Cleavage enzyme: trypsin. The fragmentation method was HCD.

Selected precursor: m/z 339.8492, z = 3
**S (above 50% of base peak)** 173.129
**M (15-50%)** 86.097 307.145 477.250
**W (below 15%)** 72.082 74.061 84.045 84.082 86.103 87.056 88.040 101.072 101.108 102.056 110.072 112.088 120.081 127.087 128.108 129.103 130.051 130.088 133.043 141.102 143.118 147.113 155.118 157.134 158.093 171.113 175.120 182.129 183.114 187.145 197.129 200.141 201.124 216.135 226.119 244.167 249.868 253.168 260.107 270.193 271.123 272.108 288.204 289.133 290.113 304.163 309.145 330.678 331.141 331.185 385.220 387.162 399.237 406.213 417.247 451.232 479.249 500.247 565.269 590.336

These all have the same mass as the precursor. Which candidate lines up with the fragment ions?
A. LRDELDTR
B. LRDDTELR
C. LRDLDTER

B

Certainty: 99%
Identified fragments:
86.10 → immonium L/I
175.12 → y1
288.20 → y2
500.25 → b4
102.06 → immonium E
84.05 → immonium E-H2O
74.06 → immonium T
417.25 → y3
399.24 → y3-H2O
127.09 → b2-NH3 2+
253.17 → b2-NH3
158.09 → y1-NH3
88.04 → immonium D
112.09 → immonium R-NH3
270.19 → b2
385.22 → b3